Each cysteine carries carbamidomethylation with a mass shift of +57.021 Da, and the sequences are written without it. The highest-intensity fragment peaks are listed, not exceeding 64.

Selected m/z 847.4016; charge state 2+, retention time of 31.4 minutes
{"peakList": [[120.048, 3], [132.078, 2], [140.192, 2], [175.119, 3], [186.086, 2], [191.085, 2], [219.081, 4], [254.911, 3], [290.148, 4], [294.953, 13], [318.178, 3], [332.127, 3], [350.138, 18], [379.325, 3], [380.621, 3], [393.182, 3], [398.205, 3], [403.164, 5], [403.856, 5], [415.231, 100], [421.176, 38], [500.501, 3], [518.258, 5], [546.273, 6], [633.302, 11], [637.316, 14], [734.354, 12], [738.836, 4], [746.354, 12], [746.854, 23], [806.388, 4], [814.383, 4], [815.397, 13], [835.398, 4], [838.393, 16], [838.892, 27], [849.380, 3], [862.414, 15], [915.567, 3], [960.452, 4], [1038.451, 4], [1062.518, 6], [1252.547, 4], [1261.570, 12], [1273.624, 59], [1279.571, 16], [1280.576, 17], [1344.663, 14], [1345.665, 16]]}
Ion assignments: 318.18 y3+ +GNK, 415.23 y4+ +P, 546.27 y5+ +M, 633.30 y6+ +S, 734.35 y7+ +T, 862.41 y8+ +Q, 1062.52 y10+ +SL, 1273.62 y12+ +PN, 637.32 y12++, 1344.66 y13+ +A, 746.35 y14++ +M(ox), 350.14 b3+ +TTM(ox), 421.18 b4+ +A, 960.45 b9+, 1279.57 b12+ +TSM, 398.21 y4-NH3+, 332.13 b3-H2O+, 403.16 b4-H2O+, 814.38 b8-H2O+, 1261.57 b12-H2O+, 393.18 a4+, 815.40 precursor-CH4SO++, 838.39 precursor-H2O++, 838.89 precursor-NH3++, 191.09 int(M(ox)A-CO), 219.08 int(M(ox)A), 1280.58 b12+ iso1, 1345.67 y13+ iso1
Candidate peptides:
- TTM(ox)APNSLQTSMPGNK: secure, 99%
Mods: oxidation on M3
Molecular formula: C68H116N20O26S2
Calculated monoisotopic mass: 1692.7811 Da
Precursor mass error: +4.4 ppm
Explained intensity: 82%
Bonds covered: 10 of 15
Protein match: Ameloblastin (AMBN, Q9NP70)
Residues: 416-431
Organism: Homo sapiens
Observed mass: 1692.789 Da
Stretches of unproven order: P5-N6, S7-L8, G14-K16

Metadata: In terms of species, the sample is from Homo sapiens. Precursor fragmentation: HCD.